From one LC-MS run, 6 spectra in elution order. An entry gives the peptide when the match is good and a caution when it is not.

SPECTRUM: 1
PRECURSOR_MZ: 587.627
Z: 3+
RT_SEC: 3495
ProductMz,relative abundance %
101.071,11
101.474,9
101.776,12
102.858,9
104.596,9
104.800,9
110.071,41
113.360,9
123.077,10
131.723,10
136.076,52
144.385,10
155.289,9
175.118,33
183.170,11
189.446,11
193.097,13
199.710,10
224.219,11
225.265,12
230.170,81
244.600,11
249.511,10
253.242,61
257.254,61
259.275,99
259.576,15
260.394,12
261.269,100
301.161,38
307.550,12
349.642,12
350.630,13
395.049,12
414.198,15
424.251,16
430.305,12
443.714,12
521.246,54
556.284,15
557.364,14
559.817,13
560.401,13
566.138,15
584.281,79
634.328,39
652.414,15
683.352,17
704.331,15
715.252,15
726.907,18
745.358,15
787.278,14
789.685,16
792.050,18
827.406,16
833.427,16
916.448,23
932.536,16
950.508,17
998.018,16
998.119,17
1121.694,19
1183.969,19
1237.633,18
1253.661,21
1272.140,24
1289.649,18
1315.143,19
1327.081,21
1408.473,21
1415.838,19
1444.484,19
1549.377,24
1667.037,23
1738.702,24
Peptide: (tmt)-HGC(cam)VSGTAQLGYS(-h2o)GR
Estimated confidence: 85%
Molecular formula: C71[13C]4H118N23[15N]O23S
Intensity explained: 32%
Neutral mass: 1759.859 Da
Order not fixed by the main ion series: H1-G2, S5-G6, A8-Q9, G11-Y12, S13-G14
Assignments:
intact tag	230.170
b3	584.281
y5	521.246
immonium Y	136.076
immonium H	110.071
y6	634.328
y3	301.161
y1	175.118
b4	683.352
y8	833.427
b2	424.251
b6	827.406
y7-NH3	745.358
a3	556.284
b6²⁺	414.198
immonium Q	101.071

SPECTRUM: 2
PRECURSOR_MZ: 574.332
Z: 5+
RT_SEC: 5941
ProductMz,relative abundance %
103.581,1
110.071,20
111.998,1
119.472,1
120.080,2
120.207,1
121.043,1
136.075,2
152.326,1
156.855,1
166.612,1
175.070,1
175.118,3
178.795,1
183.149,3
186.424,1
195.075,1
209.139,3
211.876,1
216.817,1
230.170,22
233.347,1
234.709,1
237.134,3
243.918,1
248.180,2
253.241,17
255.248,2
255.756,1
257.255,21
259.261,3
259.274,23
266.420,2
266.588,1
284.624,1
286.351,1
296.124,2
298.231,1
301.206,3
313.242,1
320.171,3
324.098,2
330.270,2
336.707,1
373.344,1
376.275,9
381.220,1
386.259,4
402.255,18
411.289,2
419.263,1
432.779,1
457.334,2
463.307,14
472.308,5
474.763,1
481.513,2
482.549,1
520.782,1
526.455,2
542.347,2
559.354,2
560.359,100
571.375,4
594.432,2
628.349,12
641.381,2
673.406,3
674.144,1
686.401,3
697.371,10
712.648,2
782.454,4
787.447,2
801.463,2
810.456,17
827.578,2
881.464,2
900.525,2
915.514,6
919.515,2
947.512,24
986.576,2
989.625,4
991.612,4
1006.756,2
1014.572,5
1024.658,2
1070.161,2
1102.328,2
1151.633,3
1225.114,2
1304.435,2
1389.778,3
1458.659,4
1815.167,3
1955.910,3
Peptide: (tmt)-ATPES(-h2o)LHHVQTDVK(tmt)NPLPSK(tmt)
Estimated confidence: 40%
Neutral mass: 2866.624 Da
Assignments:
y3	560.359
b7	947.512
intact tag	230.170
immonium H	110.071
b2	402.255
b6	810.456
y2	463.307
b4	628.349
b5	697.371
y1	376.275
int(K(tmt)N)	472.308
int(VK(tmt)N)	571.375
a6	782.454
int(HV)	237.134
b1	301.206
int(HV-CO)	209.139
int(TDVK(tmt))	673.406
int(DVK(tmt)N)	686.401
int(S(-h2o)LH)	320.171
a7	919.515
y3-H2O	542.347
int(VK(tmt))	457.334
int(PES(-h2o))	296.124

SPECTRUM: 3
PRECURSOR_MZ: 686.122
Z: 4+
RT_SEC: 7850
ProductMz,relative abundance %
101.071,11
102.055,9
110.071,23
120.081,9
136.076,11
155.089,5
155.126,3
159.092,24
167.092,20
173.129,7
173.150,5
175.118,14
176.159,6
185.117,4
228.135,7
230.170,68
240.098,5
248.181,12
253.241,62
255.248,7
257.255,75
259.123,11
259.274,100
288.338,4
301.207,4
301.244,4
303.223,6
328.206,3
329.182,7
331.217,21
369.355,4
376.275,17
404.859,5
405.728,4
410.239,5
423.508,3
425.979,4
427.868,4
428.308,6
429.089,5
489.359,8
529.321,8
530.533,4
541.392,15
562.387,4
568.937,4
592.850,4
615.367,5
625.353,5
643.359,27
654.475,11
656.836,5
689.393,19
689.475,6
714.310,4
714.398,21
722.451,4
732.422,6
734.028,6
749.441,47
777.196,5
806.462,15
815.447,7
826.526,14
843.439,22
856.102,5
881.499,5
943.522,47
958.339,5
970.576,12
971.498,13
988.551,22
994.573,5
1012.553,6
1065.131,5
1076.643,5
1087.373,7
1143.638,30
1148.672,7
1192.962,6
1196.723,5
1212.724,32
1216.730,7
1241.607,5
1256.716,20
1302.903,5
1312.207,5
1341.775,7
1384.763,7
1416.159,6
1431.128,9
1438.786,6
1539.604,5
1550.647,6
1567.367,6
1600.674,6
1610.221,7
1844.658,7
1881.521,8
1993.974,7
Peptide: (tmt)-TPTNAEQWTVQLSIH(cam)PQVHLR
Estimated confidence: 70%
Neutral mass: 2740.459 Da
Assignments:
intact tag	230.170
y7	943.522
y6	749.441
y9	1143.638
b4	643.359
immonium W	159.092
immonium H	110.071
b6	843.439
b5	714.398
b1	331.217
y10	1256.716
y1	175.118
b7	971.498
immonium Q	101.071
immonium E	102.055
b3	529.321
a6	815.447
int(TVQ)	329.182
a1	303.223
a4	615.367
b9-NH3	1241.607
b4-H2O	625.353

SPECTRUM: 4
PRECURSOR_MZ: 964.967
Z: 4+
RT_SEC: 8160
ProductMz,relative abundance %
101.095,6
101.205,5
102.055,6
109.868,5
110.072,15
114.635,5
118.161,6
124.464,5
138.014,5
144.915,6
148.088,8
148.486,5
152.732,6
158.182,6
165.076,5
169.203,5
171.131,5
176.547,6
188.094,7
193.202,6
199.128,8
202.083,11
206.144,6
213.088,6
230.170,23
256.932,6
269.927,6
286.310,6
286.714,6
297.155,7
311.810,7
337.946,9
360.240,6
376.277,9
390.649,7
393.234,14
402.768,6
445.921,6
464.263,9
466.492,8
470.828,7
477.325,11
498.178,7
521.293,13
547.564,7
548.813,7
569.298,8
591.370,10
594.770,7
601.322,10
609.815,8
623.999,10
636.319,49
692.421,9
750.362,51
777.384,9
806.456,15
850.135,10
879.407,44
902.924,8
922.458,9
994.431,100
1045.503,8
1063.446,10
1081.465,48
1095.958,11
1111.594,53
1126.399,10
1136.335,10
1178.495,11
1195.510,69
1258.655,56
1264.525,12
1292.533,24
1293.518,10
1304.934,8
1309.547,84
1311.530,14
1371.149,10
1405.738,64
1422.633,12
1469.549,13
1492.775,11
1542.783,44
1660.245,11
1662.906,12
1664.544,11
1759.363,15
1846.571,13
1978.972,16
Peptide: (tmt)-YQDNEDIHN(deam)VNDVSYNHHFYGIFGRNTK(tmt) as its M+1 isotope
Estimated confidence: 30%
Competing matches: (tmt)-YQDNEDIHNVNDVSYN(deam)HHFYGIFGRNTK(tmt) as its M+1 isotope - 30%; (tmt)-YQDNEDIHNVN(deam)DVSYNHHFYGIFGRNTK(tmt) as its M+1 isotope - 25%
Neutral mass: 3855.839 Da (M+1 peak)
Assignments for the first candidate:
b6	994.431
b4	750.362
b3	636.319
b5	879.407
intact tag	230.170
immonium H	110.072
b1	393.234
b2	521.293
y2	477.325
y3	591.370
y1	376.277
immonium E	102.055

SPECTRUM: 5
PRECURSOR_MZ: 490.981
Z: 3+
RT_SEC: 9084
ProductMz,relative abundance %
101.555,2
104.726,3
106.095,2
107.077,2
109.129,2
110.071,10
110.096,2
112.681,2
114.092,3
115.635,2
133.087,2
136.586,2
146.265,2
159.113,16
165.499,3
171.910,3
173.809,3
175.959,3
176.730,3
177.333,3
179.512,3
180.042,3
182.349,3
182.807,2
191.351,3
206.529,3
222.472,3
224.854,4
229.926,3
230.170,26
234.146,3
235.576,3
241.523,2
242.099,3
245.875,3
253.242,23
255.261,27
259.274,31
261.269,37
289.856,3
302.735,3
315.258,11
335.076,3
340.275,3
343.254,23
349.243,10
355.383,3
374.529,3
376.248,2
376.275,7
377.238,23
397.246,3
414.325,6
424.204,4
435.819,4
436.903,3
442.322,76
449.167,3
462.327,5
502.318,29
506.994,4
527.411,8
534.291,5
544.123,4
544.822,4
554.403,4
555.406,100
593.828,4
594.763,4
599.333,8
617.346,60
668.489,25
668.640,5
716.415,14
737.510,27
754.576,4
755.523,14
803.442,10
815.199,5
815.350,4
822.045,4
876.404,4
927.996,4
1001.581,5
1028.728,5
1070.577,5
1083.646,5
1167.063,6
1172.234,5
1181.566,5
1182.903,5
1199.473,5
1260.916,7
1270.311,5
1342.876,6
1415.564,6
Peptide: (tmt)-LVLISVDGS(-h2o)K(tmt)
Estimated confidence: 85%
Molecular formula: C62[13C]8H121N13[15N]2O18
Intensity explained: 51%
Neutral mass: 1469.921 Da
Order not fixed by the main ion series: G8-S9
Assignments:
b3	555.406
b2	442.322
y4	617.346
y3	502.318
b5-H2O	737.510
intact tag	230.170
b4	668.489
b1	343.254
y5	716.415
b5	755.523
a1	315.258
y6	803.442
a3	527.411
y4-H2O	599.333
y1	376.275
a2	414.325

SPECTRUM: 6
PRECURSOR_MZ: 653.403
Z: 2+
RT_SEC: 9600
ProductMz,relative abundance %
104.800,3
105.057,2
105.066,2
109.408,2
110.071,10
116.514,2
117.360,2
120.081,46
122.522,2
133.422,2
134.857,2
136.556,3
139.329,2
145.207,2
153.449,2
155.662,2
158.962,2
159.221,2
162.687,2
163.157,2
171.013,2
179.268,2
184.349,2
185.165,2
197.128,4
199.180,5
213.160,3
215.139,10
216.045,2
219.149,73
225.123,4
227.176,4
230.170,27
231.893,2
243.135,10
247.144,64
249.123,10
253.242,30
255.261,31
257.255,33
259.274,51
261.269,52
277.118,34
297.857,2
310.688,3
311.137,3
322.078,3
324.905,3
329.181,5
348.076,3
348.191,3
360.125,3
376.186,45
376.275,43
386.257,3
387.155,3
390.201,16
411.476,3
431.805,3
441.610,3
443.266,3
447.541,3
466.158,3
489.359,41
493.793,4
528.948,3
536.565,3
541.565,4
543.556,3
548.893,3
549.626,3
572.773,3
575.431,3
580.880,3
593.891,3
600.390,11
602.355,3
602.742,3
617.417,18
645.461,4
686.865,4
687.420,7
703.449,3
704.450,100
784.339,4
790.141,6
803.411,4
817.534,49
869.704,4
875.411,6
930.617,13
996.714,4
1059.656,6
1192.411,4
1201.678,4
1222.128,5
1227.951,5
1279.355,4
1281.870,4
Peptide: VFELLSQLK(tmt)
Estimated confidence: 99%
Molecular formula: C59[13C]4H105N12[15N]O16
Intensity explained: 61%
Neutral mass: 1304.791 Da
Order not fixed by the main ion series: V1-F2
Assignments:
y4	704.450
a2	219.149
b2	247.144
y5	817.534
immonium F	120.081
b3	376.186
y1	376.275
y2	489.359
int(FE)	277.118
intact tag	230.170
y3	617.417
int(FEL)	390.201
y6	930.617
y3-NH3	600.390
int(EL)	243.135
int(FE-CO)	249.123
int(EL-CO)	215.139
y4-NH3	687.420
y7	1059.656
int(LL-CO)	199.180
int(LSQ)	329.181
int(EL-H2O)	225.123
int(LL)	227.176
a3	348.191
b5	602.355

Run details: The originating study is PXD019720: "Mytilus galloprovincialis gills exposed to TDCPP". The sample comes from Mytilus galloprovincialis. Experimental condition: run type: fraction series; material: gills; mixed conditions: control, solvent control (acetone) and TDCPP 10 µg/L at 7 and 28 days; extract: high pH reversed-phase peptide fraction; fraction: fraction 7. Digestion was done with trypsin. Data were collected on LTQ Orbitrap Elite.